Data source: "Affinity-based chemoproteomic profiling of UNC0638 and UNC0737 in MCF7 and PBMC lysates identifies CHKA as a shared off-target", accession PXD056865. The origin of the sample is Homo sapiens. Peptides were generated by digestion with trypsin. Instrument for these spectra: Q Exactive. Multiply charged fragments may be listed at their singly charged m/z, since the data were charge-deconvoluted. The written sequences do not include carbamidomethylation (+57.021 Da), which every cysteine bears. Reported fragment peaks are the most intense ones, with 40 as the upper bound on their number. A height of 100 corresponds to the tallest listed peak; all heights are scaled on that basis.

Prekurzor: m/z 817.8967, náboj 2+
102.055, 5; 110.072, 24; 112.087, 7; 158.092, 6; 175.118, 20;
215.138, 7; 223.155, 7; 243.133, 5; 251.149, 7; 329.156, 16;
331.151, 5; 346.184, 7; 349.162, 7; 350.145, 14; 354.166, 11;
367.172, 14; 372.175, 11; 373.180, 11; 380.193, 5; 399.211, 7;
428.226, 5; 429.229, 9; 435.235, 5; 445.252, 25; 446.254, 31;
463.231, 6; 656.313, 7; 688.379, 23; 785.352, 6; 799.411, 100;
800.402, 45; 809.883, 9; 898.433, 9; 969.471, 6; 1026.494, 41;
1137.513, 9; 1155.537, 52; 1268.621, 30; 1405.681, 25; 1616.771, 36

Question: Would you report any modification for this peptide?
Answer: No modifications to list.

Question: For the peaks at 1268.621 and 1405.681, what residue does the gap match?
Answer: The two peaks differ by 137.060; this matches histidine (H), residue mass 137.059.

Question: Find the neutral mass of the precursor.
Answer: In daltons, 1633.779, from (m/z − 1.00728) × 2.

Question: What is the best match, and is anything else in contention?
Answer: QTHLEGALEQEHSR
How sure: secure, 99%

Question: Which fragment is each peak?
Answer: 175.118 (y1) | 399.211 (y3) | 656.313 (y5) | 785.352 (y6) | 898.433 (y7) | 969.471 (y8) | 1026.494 (y9) | 1155.537 (y10) | 1268.621 (y11) | 1405.681 (y12) | 367.172 (b3) | 158.092 (y1-17) | 349.162 (b3-18) | 350.145 (b3-17) | 463.231 (b4-17) | 215.138 (int(LE-28)) | 223.155 (int(HL-28)) | 243.133 (int(LE)) | 251.149 (int(HL)) | 380.193 (int(HLE)) | 102.055 (immonium E) | 110.072 (immonium H) | 112.087 (immonium R-17)

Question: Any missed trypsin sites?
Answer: There are none.

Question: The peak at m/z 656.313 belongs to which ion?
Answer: The signal at m/z 656.313 is annotated y5: the last 5 residues (QEHSR), charge 1+.

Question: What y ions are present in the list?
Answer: y1, y3, y5, y6, y7, y8, y9, y10, y11 and y12.

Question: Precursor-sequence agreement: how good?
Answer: Error -1.2 ppm vs. calculated m/z 817.8977.